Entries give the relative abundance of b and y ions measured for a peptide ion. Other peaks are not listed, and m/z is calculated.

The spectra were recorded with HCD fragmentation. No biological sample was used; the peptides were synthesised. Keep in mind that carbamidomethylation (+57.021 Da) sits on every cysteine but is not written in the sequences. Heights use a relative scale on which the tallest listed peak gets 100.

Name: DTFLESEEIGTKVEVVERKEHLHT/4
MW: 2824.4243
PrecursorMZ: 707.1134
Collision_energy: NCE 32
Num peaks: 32
120.066 21 y(1)
129.066 6 y(2)^2
217.082 100 b(2)
257.124 65 y(2)
364.150 38 b(3)
370.208 9 y(3)
460.757 8 y(7)^2
477.234 12 b(4)
507.267 10 y(4)
525.278 3 y(8)^2
574.812 3 y(9)^2
587.992 6 y(15)^3
606.277 6 b(5)
624.346 9 y(10)^2
625.686 17 y(16)^3
668.701 12 y(17)^3
688.868 8 y(11)^2
711.715 14 y(18)^3
738.402 28 y(12)^2
740.725 86 y(19)^3
764.405 4 y(6)
783.740 90 y(20)^3
802.449 13 y(13)^2
821.434 55 y(21)^3
852.973 12 y(14)^2
870.457 21 y(22)^3
881.484 72 y(15)^2
938.026 27 y(16)^2
1002.547 19 y(17)^2
1067.069 10 y(18)^2
1110.585 24 y(19)^2
1175.106 14 y(20)^2

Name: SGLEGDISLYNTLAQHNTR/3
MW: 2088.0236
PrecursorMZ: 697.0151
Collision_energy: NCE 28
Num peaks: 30
145.061 5 b(2)
175.119 4 y(1)
258.145 38 b(3)
276.167 5 y(2)
363.686 3 y(6)^2
387.187 17 b(4)
390.210 9 y(3)
444.209 1 b(5)
470.752 1 y(8)^2
527.268 18 y(4)
527.773 5 y(9)^2
559.236 9 b(6)
609.305 19 y(10)^2
655.327 16 y(5)
665.847 12 y(11)^2
672.320 3 b(7)
709.363 55 y(12)^2
726.364 27 y(6)
765.905 28 y(13)^2
823.418 15 y(14)^2
839.448 12 y(7)
851.929 100 y(15)^2
907.439 20 b(17)^2
916.450 63 y(16)^2
940.496 11 y(8)
972.992 3 y(17)^2
1054.539 18 y(9)
1217.602 15 y(10)
1330.686 4 y(11)
1417.718 3 y(12)

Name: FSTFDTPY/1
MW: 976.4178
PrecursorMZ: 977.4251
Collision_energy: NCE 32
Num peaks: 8
182.081 4 y(1)
235.108 13 b(2)
279.134 100 y(2)
336.155 11 b(3)
380.182 14 y(3)
483.224 3 b(4)
598.251 4 b(5)
699.298 2 b(6)

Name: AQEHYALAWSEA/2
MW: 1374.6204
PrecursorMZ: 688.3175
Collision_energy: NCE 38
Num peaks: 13
200.103 13 b(2)
219.098 11 y(2)
306.130 14 y(3)
329.146 6 b(3)
350.656 4 b(6)^2
466.204 59 b(4)
492.209 7 y(4)
579.272 4 b(10)^2
629.268 71 b(5)
700.305 100 b(6)
813.389 85 b(7)
884.426 85 b(8)
1070.505 6 b(9)

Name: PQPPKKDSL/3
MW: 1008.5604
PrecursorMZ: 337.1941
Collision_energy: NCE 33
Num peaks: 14
132.102 25 y(1)
219.134 8 y(2)
226.119 100 b(2)
274.663 1 b(5)^2
323.171 7 b(3)
344.205 11 y(6)^2
392.732 14 y(7)^2
420.224 4 b(4)
439.740 2 b(8)^2
462.256 30 y(4)
548.319 10 b(5)
590.351 16 y(5)
687.404 37 y(6)
784.456 2 y(7)

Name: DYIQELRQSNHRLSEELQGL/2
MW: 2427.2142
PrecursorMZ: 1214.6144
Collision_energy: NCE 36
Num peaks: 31
132.102 2 y(1)
279.098 24 b(2)
317.182 6 y(3)
392.182 12 b(3)
430.266 2 y(4)
520.240 5 b(4)
649.283 11 b(5)
762.367 22 b(6)
770.884 13 b(12)^2
827.426 3 b(13)^2
833.935 10 y(14)^2
870.942 3 b(14)^2
890.477 42 y(15)^2
918.468 15 b(7)
935.464 22 b(15)^2
954.998 6 y(16)^2
999.985 22 b(16)^2
1044.568 7 y(9)
1046.526 4 b(8)
1056.527 6 b(17)^2
1075.569 4 y(18)^2
1120.556 6 b(18)^2
1133.559 3 b(9)
1149.067 17 b(19)^2
1157.101 100 y(19)^2
1181.627 9 y(10)
1247.601 6 b(10)
1295.670 3 y(11)
1382.702 3 y(12)
1384.660 3 b(11)
1510.761 2 y(13)

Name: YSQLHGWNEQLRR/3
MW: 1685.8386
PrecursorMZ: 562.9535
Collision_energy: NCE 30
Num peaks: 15
175.119 9 y(1)
251.103 8 b(2)
286.685 3 y(4)^2
379.161 8 b(3)
408.228 1 y(6)^2
492.245 3 b(4)
501.267 5 y(7)^2
529.778 53 y(8)^2
572.363 1 y(4)
598.308 100 y(9)^2
629.304 5 b(5)
654.850 52 y(10)^2
718.879 39 y(11)^2
756.871 2 b(12)^2
762.395 49 y(12)^2

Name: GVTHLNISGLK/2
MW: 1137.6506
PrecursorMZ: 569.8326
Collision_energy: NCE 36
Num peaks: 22
147.113 76 y(1)
157.097 36 b(2)
258.145 13 b(3)
260.197 17 y(2)
317.218 30 y(3)
368.211 3 b(7)^2
395.204 30 b(4)
404.250 50 y(4)
441.264 100 y(8)^2
491.788 47 y(9)^2
508.288 26 b(5)
517.334 18 y(5)
541.322 3 y(10)^2
622.331 36 b(6)
631.377 62 y(6)
735.415 19 b(7)
744.461 92 y(7)
822.447 3 b(8)
879.468 16 b(9)
881.520 27 y(8)
982.568 18 y(9)
992.552 3 b(10)

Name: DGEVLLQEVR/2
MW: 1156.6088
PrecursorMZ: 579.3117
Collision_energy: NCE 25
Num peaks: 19
173.056 11 b(2)
175.119 9 y(1)
274.187 8 y(2)
302.098 73 b(3)
379.232 3 y(6)^2
401.167 35 b(4)
403.230 14 y(3)
428.766 8 y(7)^2
493.287 2 y(8)^2
514.251 22 b(5)
531.289 41 y(4)
627.335 9 b(6)
644.373 72 y(5)
755.393 2 b(7)
757.457 100 y(6)
856.525 41 y(7)
884.436 2 b(8)
983.504 2 b(9)
985.568 2 y(8)

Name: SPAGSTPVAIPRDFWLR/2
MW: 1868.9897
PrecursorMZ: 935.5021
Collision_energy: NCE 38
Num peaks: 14
175.119 100 y(1)
185.092 32 b(2)
256.129 22 b(3)
313.151 30 b(4)
400.183 6 b(5)
501.230 8 b(6)
621.351 85 y(4)
685.391 23 y(11)^2
736.378 10 y(5)
807.941 9 y(14)^2
892.479 7 y(6)
989.532 7 y(7)
1249.654 29 b(13)
1369.774 17 y(11)

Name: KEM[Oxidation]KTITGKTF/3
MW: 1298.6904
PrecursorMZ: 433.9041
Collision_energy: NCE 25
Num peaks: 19
166.086 38 y(1)
226.629 5 y(4)^2
267.134 24 y(2)
277.153 14 y(5)^2
317.665 14 b(5)^2
333.695 14 y(6)^2
374.207 29 b(6)^2
395.229 5 y(3)
405.180 10 b(3)
424.731 10 b(7)^2
452.250 33 y(4)
517.289 38 b(9)^2
521.784 10 y(9)^2
533.275 38 b(4)
553.298 100 y(5)
567.813 29 b(10)^2
586.305 24 y(10)^2
634.323 10 b(5)
666.382 19 y(6)

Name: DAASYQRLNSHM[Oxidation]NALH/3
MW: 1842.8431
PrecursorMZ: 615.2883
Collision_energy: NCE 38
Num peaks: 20
156.077 100 y(1)
187.071 65 b(2)
258.108 11 b(3)
269.161 13 y(2)
340.198 4 y(3)
345.140 3 b(4)
454.241 5 y(4)
601.276 3 y(5)
622.294 3 b(11)^2
668.831 1 y(11)^2
695.812 5 b(12)^2
738.335 1 y(6)
750.362 1 y(12)^2
752.833 3 b(13)^2
792.363 2 b(7)
793.878 1 y(13)^2
829.397 2 y(14)^2
905.448 1 b(8)
1019.490 3 b(9)
1106.522 3 b(10)

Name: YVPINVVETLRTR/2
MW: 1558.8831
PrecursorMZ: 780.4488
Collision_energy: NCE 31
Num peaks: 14
175.119 4 y(1)
263.139 5 b(2)
276.167 1 y(2)
360.192 1 b(3)
544.315 2 y(9)^2
646.399 4 y(5)
649.383 100 y(11)^2
686.387 1 b(6)
698.917 4 y(12)^2
775.442 2 y(6)
874.510 4 y(7)
973.579 2 y(8)
1087.622 3 y(9)
1297.759 6 y(11)